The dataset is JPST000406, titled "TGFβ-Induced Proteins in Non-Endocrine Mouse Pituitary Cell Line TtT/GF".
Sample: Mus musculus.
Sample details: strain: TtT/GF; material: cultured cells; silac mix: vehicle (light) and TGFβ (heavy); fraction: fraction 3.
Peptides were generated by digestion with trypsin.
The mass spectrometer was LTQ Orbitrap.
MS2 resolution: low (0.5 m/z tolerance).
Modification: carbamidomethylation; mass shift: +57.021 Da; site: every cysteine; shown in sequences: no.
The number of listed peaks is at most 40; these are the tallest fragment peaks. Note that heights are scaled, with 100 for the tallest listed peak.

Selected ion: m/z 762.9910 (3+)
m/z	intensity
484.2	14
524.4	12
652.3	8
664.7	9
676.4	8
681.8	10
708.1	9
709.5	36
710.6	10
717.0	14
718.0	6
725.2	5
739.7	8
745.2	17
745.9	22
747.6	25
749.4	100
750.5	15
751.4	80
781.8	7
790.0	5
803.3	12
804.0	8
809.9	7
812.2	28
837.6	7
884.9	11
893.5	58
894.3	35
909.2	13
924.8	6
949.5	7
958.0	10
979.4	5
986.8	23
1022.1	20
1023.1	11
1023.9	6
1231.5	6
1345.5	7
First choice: EDAGEYECHASNSQGQASAAAK[+6.0201]
Est. probability: 99%
Mods: a heavy SILAC label on K22
Precursor mass error: -1.7 ppm
Matched intensity: 42%
Source protein: Insulin-like growth factor-binding protein 7 (Igfbp7, Q61581)
Residues: 240-261
Organism: Mus musculus
Neutral mass: 2285.951 Da
Order not fixed by the main ion series: E1-D2, C8-S13, G15-Q16, A17-K22
Peaks accounted for:
524.4,y6
709.5,y8
837.6,y9
747.6,y15²⁺
812.2,y16²⁺
893.5,y17²⁺
958.0,y18²⁺
986.8,y19²⁺
1022.1,y20²⁺
681.8,y20³⁺
790.0,b14²⁺
484.2,b5-H2O
1231.5,b11-H2O
1345.5,b12-H2O
717.0,b13-H2O²⁺
884.9,y17-NH3²⁺ or y17-H2O²⁺
710.6,y8 isotope